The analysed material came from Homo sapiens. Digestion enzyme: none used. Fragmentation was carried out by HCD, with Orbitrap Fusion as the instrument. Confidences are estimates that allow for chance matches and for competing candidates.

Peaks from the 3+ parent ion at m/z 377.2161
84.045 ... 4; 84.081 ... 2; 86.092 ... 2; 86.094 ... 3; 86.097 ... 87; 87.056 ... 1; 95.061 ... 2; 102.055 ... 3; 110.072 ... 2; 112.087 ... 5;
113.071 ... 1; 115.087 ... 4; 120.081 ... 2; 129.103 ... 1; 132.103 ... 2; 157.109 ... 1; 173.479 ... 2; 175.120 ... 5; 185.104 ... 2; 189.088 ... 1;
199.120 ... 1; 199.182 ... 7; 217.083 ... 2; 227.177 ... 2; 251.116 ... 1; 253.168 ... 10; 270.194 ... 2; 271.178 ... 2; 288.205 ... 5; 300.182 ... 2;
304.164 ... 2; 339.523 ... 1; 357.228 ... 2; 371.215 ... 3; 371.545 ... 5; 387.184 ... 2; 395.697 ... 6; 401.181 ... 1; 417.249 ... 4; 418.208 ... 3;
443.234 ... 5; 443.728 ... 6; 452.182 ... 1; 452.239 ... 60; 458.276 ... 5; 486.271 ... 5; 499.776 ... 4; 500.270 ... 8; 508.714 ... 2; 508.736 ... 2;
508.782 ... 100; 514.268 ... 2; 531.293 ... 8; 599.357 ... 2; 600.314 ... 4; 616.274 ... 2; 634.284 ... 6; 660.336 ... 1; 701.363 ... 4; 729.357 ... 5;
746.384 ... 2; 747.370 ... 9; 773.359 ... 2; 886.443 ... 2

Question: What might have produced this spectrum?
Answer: ILRSENERL [near certain, 99%]

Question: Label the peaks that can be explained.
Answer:
84.045	imm. E-18
86.097	imm. L/I
87.056	imm. N
102.055	imm. E
112.087	imm. R-17
132.103	y1
189.088	int SE-28
199.182	a2
217.083	int SE
227.177	b2
270.194	y2-18
271.178	y2-17
288.205	y2
300.182	b5^2
339.523	y8^3
357.228	int LRS
371.215	parent-18^3
371.545	parent-17^3
417.249	y3
443.234	y7-18^2
443.728	y7-17^2
452.239	y7^2
486.271	int LRSE
499.776	b8^2
500.270	y8-17^2
508.782	y8^2
514.268	y4-17
531.293	y4
599.357	b5
660.336	y5
729.357	y6-18
747.370	y6
886.443	y7-17